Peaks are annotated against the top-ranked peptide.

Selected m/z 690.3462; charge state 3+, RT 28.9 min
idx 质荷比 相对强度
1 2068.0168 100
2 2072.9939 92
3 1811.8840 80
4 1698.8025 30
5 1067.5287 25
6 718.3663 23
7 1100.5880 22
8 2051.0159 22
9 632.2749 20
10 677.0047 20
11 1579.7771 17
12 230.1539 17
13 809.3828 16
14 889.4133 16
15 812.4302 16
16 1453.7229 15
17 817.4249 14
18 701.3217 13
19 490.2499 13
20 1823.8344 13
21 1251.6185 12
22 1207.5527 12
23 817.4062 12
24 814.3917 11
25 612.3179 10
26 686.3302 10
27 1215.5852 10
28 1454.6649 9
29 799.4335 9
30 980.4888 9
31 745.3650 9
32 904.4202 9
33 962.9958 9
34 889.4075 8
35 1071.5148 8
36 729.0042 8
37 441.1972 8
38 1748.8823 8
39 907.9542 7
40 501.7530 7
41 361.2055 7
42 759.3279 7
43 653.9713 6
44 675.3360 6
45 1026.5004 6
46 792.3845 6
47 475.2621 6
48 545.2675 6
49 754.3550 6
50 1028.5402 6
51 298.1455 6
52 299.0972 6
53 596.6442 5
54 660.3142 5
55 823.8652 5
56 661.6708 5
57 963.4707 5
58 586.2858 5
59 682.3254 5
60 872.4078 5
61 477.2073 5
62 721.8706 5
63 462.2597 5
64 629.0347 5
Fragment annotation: 361.2055 = y3 +DVK, 490.2499 = y4 +E, 718.3663 = y6 +ID, 817.4249 = y7 +V, 980.4888 = y8 +Y, 1067.5287 = y9 +S, 792.3845 = y13++, 1698.8025 = y14 +D, 1811.8840 = y15 +L, 962.9958 = y16++ +L, 889.4133 = b7, 501.7530 = b8++ +I, 545.2675 = b9++ +S, 1579.7771 = b13, 1823.8344 = b15 +ED, 701.3217 = y6-NH3, 799.4335 = y7-H2O, 963.4707 = y8-NH3, 1071.5148 = b9-H2O, 230.1539 = a2
Potential peptides:
1) [Carbamidomethyl]-SLLDEHHISYVIDEDVK (75%)
2) other (25%)
Observed mass: 2068.017 Da

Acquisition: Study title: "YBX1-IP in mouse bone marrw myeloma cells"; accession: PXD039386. The specimen is from Mus musculus. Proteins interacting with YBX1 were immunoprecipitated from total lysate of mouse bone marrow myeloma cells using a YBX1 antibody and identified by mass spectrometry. Conditions of this sample: material: bone marrow myeloma cells; treatment: immunoprecipitation with anti-YBX1 antibody; extract: YBX1 immunoprecipitate, in-gel trypsin digest. The enzyme used for digestion was trypsin. Acquisition details: instrument Q Exactive HF, fragmentation CID.